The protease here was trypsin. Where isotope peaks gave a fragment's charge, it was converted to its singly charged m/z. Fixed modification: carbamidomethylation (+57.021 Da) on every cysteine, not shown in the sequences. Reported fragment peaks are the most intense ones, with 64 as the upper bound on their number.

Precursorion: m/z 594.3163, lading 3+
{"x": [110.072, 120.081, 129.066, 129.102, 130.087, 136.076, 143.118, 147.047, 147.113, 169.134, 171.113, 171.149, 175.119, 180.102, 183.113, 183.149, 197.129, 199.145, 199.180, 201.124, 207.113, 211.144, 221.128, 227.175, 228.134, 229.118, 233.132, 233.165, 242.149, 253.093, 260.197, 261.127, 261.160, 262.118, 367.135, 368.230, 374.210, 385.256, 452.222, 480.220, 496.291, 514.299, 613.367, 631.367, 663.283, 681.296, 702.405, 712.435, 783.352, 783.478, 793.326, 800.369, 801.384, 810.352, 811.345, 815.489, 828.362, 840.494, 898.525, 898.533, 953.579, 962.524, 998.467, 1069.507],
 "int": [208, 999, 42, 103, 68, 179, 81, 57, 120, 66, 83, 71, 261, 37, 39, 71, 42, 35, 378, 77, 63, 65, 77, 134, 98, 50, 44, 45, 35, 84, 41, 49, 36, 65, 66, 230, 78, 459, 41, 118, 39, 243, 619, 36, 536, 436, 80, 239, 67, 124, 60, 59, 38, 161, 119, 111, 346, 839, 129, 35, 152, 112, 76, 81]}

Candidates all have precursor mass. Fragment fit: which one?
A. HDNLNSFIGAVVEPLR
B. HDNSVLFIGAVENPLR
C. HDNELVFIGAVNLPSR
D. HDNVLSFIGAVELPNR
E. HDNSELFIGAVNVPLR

A (HDNLNSFIGAVVEPLR). Matches among the b and y ions: 15 for A, 4 for B, 3 for C, 3 for D and 4 for E.

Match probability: 99%
Peak identities:
- 110.072: immonium H
- 120.081: immonium F
- 129.066: internal-GA
- 143.118: internal-IG-28
- 171.113: internal-IG
- 171.149: internal-VV-28
- 175.119: y1
- 183.149: internal-PL-28
- 199.145: internal-VV
- 201.124: internal-VE-28
- 211.144: internal-PL
- 228.134: internal-NL
- 229.118: internal-VE
- 233.165: internal-FI-28
- 242.149: internal-IGA
- 253.093: b2
- 261.160: internal-FI
- 367.135: b3
- 368.230: y3-17
- 385.256: y3
- 452.222: a4
- 480.220: b4
- 496.291: y4-18
- 514.299: y4
- 613.367: y5
- 663.283: b6-18
- 681.296: b6
- 712.435: y6
- 783.478: y7
- 800.369: a7
- 810.352: b7-18
- 811.345: b7-17
- 828.362: b7
- 840.494: y8
- 953.579: y9
- 998.467: b9
- 1069.507: b10